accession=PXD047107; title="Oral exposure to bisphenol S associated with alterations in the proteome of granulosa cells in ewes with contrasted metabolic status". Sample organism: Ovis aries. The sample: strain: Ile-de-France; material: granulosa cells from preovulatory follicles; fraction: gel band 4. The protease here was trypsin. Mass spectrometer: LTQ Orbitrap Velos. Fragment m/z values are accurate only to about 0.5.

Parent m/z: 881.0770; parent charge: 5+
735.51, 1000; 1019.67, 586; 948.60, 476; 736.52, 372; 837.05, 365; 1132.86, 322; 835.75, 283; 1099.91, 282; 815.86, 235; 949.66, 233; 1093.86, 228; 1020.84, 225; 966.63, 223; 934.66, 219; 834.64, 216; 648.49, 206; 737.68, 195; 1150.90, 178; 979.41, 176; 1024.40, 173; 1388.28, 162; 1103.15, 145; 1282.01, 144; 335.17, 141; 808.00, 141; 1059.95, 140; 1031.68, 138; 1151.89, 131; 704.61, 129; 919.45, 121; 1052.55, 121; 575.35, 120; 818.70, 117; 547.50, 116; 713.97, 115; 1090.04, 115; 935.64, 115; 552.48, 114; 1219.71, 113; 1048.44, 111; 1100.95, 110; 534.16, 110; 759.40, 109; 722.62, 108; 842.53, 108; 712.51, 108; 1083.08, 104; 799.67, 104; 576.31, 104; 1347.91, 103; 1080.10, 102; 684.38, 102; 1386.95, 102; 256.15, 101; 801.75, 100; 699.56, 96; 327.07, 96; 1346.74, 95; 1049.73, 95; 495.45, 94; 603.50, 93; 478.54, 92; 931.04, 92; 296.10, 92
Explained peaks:
  335.17 y3
  547.50 y5
  648.49 y6
  722.62 b6
  735.51 y7
  736.52 y7 isotope
  834.64 y8
  934.66 b8
  935.64 b8 isotope
  948.60 y9
  949.66 y9 isotope
  1019.67 y10
  1020.84 y10 isotope
  1099.91 y21^2+
  1132.86 y11
  1219.71 b11
  1386.95 y26^2+
Suggested sequence: LLSH(cam)TLLVTLAC(cam)HLPNDFTPAVHASLDKFLANVSTVLTSK
Reliability: 0.30
Other possibilities: (cam)-LLSHTLLVTLAC(cam)HLPNDFTPAVHASLDKFLANVSTVLTSK 0.25